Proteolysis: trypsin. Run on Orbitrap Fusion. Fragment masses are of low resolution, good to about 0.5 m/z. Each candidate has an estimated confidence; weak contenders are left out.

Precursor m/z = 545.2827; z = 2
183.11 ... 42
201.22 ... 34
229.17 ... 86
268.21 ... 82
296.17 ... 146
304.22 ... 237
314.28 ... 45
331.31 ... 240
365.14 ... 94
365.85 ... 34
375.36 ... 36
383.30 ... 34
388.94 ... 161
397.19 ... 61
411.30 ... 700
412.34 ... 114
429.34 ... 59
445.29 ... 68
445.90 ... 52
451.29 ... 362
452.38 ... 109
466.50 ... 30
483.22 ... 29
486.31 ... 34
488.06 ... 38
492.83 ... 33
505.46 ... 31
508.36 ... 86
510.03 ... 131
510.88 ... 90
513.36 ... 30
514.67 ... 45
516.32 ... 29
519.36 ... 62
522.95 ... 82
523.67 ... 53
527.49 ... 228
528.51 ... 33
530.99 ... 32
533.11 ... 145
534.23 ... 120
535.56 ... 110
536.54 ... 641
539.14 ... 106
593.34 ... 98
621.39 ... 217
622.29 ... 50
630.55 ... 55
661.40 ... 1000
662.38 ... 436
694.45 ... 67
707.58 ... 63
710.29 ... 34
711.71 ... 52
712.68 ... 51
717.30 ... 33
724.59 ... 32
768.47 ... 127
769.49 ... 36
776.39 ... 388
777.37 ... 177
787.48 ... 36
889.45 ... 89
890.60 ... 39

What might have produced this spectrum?
EAIDPIFER [very high]

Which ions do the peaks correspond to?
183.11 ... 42 [b2-18]
201.22 ... 34 [b2]
229.17 ... 86 [unknown]
268.21 ... 82 [unknown]
296.17 ... 146 [b3-18]
304.22 ... 237 [y2]
314.28 ... 45 [b3]
331.31 ... 240 [y5^2+]
365.14 ... 94 [unknown]
365.85 ... 34 [unknown]
375.36 ... 36 [unknown]
383.30 ... 34 [unknown]
388.94 ... 161 [y6^2+]
397.19 ... 61 [unknown]
411.30 ... 700 [b4-18]
412.34 ... 114 [b4-18 iso1]
429.34 ... 59 [b4]
445.29 ... 68 [y7^2+]
445.90 ... 52 [unknown]
451.29 ... 362 [y3]
452.38 ... 109 [y3 iso1]
466.50 ... 30 [unknown]
483.22 ... 29 [unknown]
486.31 ... 34 [unknown]
488.06 ... 38 [unknown]
492.83 ... 33 [unknown]
505.46 ... 31 [unknown]
508.36 ... 86 [b5-18]
510.03 ... 131 [unknown]
510.88 ... 90 [unknown]
513.36 ... 30 [unknown]
514.67 ... 45 [unknown]
516.32 ... 29 [unknown]
519.36 ... 62 [unknown]
522.95 ... 82 [unknown]
523.67 ... 53 [unknown]
527.49 ... 228 [unknown]
528.51 ... 33 [unknown]
530.99 ... 32 [unknown]
533.11 ... 145 [unknown]
534.23 ... 120 [unknown]
535.56 ... 110 [unknown]
536.54 ... 641 [prec-18^2+]
539.14 ... 106 [unknown]
593.34 ... 98 [unknown]
621.39 ... 217 [b6-18]
622.29 ... 50 [b6-18 iso1]
630.55 ... 55 [unknown]
661.40 ... 1000 [y5]
662.38 ... 436 [y5 iso1]
694.45 ... 67 [unknown]
707.58 ... 63 [unknown]
710.29 ... 34 [unknown]
711.71 ... 52 [unknown]
712.68 ... 51 [unknown]
717.30 ... 33 [unknown]
724.59 ... 32 [unknown]
768.47 ... 127 [b7-18]
769.49 ... 36 [b7-18 iso1]
776.39 ... 388 [y6]
777.37 ... 177 [y6 iso1]
787.48 ... 36 [unknown]
889.45 ... 89 [y7]
890.60 ... 39 [y7 iso1]